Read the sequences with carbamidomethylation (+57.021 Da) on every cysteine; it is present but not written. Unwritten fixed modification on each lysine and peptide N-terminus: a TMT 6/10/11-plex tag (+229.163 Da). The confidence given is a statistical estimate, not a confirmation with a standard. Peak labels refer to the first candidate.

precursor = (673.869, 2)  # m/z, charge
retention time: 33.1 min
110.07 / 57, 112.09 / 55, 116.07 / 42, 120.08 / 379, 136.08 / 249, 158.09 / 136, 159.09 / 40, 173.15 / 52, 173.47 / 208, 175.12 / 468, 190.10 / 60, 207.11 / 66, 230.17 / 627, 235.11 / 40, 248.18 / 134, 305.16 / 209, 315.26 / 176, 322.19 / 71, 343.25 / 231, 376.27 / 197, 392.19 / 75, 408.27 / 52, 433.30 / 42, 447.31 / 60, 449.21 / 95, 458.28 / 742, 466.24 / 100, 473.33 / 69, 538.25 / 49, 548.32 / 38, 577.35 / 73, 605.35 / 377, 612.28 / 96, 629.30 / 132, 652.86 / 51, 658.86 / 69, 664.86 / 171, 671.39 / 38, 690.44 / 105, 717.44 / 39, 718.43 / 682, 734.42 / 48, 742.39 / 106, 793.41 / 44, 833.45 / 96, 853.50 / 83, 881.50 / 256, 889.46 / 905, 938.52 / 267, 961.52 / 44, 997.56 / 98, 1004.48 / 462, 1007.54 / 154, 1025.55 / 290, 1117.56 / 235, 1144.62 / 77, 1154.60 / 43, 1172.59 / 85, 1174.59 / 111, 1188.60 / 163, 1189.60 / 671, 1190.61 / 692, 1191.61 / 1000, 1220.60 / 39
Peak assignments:
  175.12 y1 +R
  322.19 y2 +F
  466.24 y4 +GS
  629.30 y5 +Y
  742.39 y6 +L
  889.46 y7 +F
  1004.48 y8 +D
  343.25 b1 +L
  458.28 b2 +D
  605.35 b3 +F
  718.43 b4 +L
  881.50 b5 +Y
  938.52 b6 +G
  1025.55 b7 +S
  158.09 y1-NH3
  305.16 y2-NH3
  392.19 y3-NH3
  449.21 y4-NH3
  612.28 y5-NH3
  1007.54 b7-H2O
  1154.60 b8-H2O
  315.26 a1
  577.35 a3
  690.44 a4
  853.50 a5
  997.56 a7
  664.86 precursor-H2O^2
  207.11 internal-SF-CO
  235.11 internal-SF
  112.09 immonium R-NH3
  120.08 immonium F
  136.08 immonium Y
  230.17 whole tag
Peptide: LDFLYGSFR (almost certain)
Formula: C62[13C]4H96N13[15N]O16 | Theoretical neutral mass: 1345.7233 Da | Cleavages seen: 8 of 8 | Source protein: GH16 domain-containing protein (CTHT_0023010, G0S4P0) | Measured neutral mass: 1345.723 Da

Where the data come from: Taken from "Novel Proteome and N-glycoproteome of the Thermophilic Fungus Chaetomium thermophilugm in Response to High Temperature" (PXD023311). The sample analysed here came from Thermochaetoides thermophila. Recorded for this sample: strain: CGMCC 3.17990; material: mycelium; medium: CCM medium; time: 3 days growth; temperature: 30, 50 and 55 °C mixed in one TMT set; fraction: 11. Protease: trypsin. The measurements used Q Exactive Plus as the mass spectrometer and HCD for fragmentation.